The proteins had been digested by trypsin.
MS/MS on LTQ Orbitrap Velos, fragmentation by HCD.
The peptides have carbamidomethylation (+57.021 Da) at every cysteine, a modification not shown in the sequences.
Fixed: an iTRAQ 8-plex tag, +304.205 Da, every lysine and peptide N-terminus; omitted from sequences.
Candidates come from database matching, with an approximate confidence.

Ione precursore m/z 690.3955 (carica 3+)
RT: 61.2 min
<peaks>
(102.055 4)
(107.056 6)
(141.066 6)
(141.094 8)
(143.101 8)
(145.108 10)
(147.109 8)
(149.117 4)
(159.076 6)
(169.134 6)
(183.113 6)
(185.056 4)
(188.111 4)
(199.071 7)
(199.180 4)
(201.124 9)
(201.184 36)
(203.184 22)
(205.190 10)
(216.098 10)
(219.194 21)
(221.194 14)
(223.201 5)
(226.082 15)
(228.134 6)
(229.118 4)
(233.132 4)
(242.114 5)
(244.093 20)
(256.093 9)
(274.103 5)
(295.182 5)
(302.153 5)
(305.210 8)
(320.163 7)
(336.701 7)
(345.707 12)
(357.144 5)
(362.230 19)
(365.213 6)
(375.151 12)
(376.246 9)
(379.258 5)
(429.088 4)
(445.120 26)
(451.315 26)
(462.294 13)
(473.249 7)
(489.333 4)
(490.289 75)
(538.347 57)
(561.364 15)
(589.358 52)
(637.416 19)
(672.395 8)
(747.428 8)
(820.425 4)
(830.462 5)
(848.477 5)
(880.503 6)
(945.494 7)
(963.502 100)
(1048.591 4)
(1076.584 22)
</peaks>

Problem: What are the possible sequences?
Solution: GQVTGTDLINEVSK (high, 99%)

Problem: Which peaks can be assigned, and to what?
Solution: 102.055 E immonium, 141.066 internal-TG-18, 159.076 internal-TG, 183.113 internal-VT-18, 201.124 internal-VT, 216.098 internal-NE-28, 226.082 internal-NE-18, 228.134 internal-QV, 229.118 internal-DL, 244.093 internal-NE, 256.093 internal-GTD-18, 274.103 internal-GTD, 305.210 tag ion, 362.230 b1, 375.151 internal-TGTD, 451.315 y1, 462.294 a2, 490.289 b2, 538.347 y2, 561.364 a3, 589.358 b3, 637.416 y3, 672.395 b4-18, 747.428 b5, 830.462 b6-18, 848.477 b6, 880.503 y5, 945.494 b7-18, 963.502 b7, 1048.591 a8, 1076.584 b8

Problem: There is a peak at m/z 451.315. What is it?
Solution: That peak, m/z 451.315, is y1: the last residue (K), charge 1+.